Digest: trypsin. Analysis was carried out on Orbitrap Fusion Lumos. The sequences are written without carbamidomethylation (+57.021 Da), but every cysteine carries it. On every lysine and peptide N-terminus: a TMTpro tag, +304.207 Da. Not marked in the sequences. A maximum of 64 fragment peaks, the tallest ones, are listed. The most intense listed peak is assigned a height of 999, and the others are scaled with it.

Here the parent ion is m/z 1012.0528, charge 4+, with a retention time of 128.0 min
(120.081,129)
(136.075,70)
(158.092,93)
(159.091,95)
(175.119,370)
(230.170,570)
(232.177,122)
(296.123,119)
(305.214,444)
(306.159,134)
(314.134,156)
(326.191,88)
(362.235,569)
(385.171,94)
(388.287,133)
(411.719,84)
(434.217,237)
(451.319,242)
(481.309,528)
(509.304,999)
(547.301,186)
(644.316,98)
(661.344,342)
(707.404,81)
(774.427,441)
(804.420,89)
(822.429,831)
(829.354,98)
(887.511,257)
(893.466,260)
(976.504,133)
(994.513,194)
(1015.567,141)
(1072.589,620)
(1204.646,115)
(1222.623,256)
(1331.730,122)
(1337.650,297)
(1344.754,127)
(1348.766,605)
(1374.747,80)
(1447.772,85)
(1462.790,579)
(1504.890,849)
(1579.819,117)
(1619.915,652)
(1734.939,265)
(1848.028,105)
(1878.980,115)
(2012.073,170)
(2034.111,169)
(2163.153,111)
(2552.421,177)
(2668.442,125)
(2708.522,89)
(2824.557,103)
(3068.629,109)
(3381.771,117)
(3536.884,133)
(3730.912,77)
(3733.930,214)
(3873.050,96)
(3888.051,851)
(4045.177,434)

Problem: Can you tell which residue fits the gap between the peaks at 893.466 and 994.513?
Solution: Delta = 101.047; match: threonine (T) (residue mass 101.048).

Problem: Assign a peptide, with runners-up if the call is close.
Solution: GFPTDATLDDIKEWLDDKGQILNIQMR - 0.99

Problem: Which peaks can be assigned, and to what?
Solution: 175.119 = y1, 306.159 = y2, 434.217 = y3, 547.301 = y4, 661.344 = y5, 774.427 = y6, 887.511 = y7, 1015.567 = y8, 1072.589 = y9, 1504.890 = y10, 1619.915 = y11, 1734.939 = y12, 1848.028 = y13, 2034.111 = y14, 2163.153 = y15, 2708.522 = y17, 3536.884 = y25, 362.235 = b1, 509.304 = b2, 707.404 = b4, 822.429 = b5, 893.466 = b6, 994.513 = b7, 1222.623 = b9, 1337.650 = b10, 2012.073 = b13, 158.092 = y1-NH3, 644.316 = y5-NH3, 804.420 = b5-H2O, 976.504 = b7-H2O, 481.309 = a2, 4045.177 = p, 296.123 = internal PTD-H2O, 314.134 = internal PTD, 385.171 = internal PTDA, 120.081 = immonium F, 159.091 = immonium W, 305.214 = cleaved tag

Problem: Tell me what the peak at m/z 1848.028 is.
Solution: m/z 1848.028, ion y13, the last 13 residues (LDDKGQILNIQMR), charge 1+.